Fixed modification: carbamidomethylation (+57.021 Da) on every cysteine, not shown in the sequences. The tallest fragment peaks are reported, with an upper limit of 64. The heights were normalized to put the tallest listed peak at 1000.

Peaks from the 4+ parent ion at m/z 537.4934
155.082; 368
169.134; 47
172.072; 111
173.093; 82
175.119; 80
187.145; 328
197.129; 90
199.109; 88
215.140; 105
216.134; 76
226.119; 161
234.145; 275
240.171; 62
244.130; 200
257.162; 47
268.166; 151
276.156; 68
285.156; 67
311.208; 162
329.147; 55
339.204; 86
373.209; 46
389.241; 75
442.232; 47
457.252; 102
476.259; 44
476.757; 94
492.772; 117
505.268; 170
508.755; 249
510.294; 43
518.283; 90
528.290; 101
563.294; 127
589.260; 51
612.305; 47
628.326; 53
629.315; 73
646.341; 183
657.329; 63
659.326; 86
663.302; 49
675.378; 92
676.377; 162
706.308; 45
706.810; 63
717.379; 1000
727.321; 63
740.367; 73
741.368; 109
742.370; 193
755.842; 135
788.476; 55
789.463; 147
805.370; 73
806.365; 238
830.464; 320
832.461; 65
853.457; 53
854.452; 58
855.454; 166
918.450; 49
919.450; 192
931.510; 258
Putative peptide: ATPEHTVSFTCESHGFSPR
Estimated confidence: fairly confident
Chemical formula: C92H135N27O31S
Precursor mass error: -4.3 ppm
Intensity explained: 14%
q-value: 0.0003
Protein: Signal-regulatory protein beta-1 (SIRPB1, O00241)
Species: Homo sapiens
Neutral mass: 2145.944 Da
Matched peaks:
- 155.08: b2-18
- 173.09: b2
- 175.12: y1
- 563.29: y5
- 589.26: y10^2
- 706.31: y12^2
- 706.81: y12^2 13C
- 755.84: y13^2
- 806.37: y14^2
Likely also present: AATLAQELEK, 2+, precursor 537.29. Ions: b3 244.13, y2 276.16, y3 389.24, y4 518.28, y5 646.34, y6 717.38, y7 830.46, y8 931.51

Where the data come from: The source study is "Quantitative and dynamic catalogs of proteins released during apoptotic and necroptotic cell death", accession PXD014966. Sample species: Homo sapiens. Sample conditions: treatment: vehicle (DMSO); time: 7 h; method: label-free. Proteins were proteolysed with trypsin. Acquired with HCD fragmentation.